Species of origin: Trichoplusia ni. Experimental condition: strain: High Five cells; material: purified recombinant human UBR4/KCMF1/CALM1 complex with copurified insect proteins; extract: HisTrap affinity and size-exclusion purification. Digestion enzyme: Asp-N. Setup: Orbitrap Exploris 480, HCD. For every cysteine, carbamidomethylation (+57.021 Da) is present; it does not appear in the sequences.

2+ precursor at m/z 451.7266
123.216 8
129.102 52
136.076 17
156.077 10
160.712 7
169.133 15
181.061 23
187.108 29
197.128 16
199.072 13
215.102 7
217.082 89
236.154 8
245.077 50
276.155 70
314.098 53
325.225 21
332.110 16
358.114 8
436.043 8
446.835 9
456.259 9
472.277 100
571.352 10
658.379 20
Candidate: DESVPVKE, probability 99%
PTMs: none
Calculated mass: 901.4393 Da
Mass error: -0.7 ppm
Explained intensity: 73%
Bonds covered: 4 of 7
Protein's organism: Trichoplusia ni
Neutral mass: 901.439 Da
Peak identities:
- 169.133: internal-VP-CO
- 187.108: internal-SV
- 197.128: internal-VP
- 217.082: a2
- 245.077: b2
- 276.155: y2
- 314.098: b3-H2O
- 325.225: internal-PVK
- 332.110: b3
- 472.277: y4
- 571.352: y5
- 658.379: y6